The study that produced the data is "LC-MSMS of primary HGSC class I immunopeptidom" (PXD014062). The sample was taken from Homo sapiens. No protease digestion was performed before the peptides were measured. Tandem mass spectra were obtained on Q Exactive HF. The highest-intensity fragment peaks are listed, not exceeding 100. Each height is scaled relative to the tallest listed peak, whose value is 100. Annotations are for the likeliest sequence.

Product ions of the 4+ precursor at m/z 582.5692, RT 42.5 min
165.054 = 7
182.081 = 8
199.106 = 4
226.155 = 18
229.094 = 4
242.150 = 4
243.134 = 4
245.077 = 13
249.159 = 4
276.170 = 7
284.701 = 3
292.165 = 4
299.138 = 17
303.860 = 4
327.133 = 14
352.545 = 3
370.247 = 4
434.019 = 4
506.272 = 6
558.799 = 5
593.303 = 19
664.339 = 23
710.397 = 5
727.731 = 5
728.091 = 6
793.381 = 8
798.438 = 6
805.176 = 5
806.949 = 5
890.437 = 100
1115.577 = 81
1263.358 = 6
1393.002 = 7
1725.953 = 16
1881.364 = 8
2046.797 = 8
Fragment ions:
* 506.272 = y4
* 593.303 = y5
* 664.339 = y6
* 793.381 = y7
* 890.437 = y8
* 1115.577 = y10
* 806.949 = y15^2
* 1725.953 = y16
* 276.170 = b2
* 798.438 = y15-17^2
* 710.397 = b12-18^2
* 226.155 = int. PK
* 242.150 = int. LQ
* 292.165 = int. KY
* 299.138 = int. YY-28
* 327.133 = int. YY
* 370.247 = int. GAKI
Ranked matches:
1) FKYYLQGAKIPKPEASFSPR (probable)
Modified residues: none | Molecular formula: C111H167N27O28 | Share of listed intensity explained: 76% | Cleavages seen: 9 of 19 | Neutral mass: 2326.248 Da